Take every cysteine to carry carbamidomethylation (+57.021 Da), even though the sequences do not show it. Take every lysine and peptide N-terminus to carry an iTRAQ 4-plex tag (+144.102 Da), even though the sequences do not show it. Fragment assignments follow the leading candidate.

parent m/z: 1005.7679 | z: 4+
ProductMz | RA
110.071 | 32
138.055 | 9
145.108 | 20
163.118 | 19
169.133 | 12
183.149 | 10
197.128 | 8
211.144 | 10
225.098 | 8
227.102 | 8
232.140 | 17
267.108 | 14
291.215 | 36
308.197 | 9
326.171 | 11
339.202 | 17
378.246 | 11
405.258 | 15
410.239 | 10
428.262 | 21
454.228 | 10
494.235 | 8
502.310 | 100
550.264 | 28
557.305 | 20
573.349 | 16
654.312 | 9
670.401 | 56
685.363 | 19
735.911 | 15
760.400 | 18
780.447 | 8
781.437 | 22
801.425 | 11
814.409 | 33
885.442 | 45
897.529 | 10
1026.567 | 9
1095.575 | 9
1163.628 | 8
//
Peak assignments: 291.215 -> y1, 405.258 -> y2, 502.310 -> y3, 573.349 -> y4, 670.401 -> y5, 897.529 -> y7, 1026.567 -> y8, 1163.628 -> y9, 735.911 -> y12++, 232.140 -> b1, 428.262 -> b3, 557.305 -> b4, 685.363 -> b5, 814.409 -> b6, 885.442 -> b7, 1095.575 -> b9, 781.437 -> y6-NH3, 169.133 -> internal-PV-CO, 183.149 -> internal-PL-CO, 197.128 -> internal-PV, 211.144 -> internal-PL, 225.098 -> internal-SH, 227.102 -> internal-PE, 267.108 -> internal-HE, 308.197 -> internal-PPI, 326.171 -> internal-PVE, 339.202 -> internal-PLQ, 410.239 -> internal-APLQ, 454.228 -> internal-PVEQ, 494.235 -> internal-HEVQ, 654.312 -> internal-PVEQEA, 110.071 -> imm H, 145.108 -> tag ion
Proposed peptides: {"SPVEQEAPLQAPESHFETIVDTPPIHEVQPAPNK": "probable"}
PTMs: only the fixed ones; Chemical formula: C174[13C]6H279N45[15N]2O57; Cleavages seen: 16 of 33; Species: Mus musculus; Residues the ladder does not order: P2-V3, P8-L9, Q10-T22, P23-I25, V28-Q29

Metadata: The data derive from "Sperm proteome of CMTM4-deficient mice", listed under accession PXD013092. The sample comes from Mus musculus. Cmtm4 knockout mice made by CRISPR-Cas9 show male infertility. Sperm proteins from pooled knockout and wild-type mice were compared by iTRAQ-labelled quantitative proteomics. Experimental condition: material: sperm; itraq mix: Cmtm4 knockout and wild type. Proteolytic enzyme: trypsin. Acquired on Q Exactive.